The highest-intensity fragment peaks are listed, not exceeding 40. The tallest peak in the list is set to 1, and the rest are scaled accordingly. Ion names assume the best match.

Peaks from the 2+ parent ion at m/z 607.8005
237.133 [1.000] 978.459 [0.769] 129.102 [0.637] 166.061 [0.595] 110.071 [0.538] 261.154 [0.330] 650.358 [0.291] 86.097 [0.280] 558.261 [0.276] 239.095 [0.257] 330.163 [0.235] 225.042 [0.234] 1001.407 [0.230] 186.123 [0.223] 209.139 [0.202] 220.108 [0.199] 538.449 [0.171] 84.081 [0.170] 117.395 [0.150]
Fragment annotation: {"84.08": "immonium K-NH3", "86.10": "immonium L/I", "110.07": "immonium H", "129.10": "y1-H2O+", "209.14": "a2+", "237.13": "b2+", "261.15": "y2+", "558.26": "y10++", "978.46": "y9+"}
Peptide: VHGSNMNTINK
Chance of being right: 90%
Competing matches: -
Modified residues: none
Elemental formula: C49H83N17O17S
Mass error: -0.7 ppm
Cleavages seen: 3 of 10

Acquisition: The origin of the sample is Saccharomyces cerevisiae. Experimental condition: material: whole cell lysate, affinity pulldown eluate; medium: YPD; time: mid-exponential phase. The proteins had been digested by trypsin. Instrument | Q Exactive.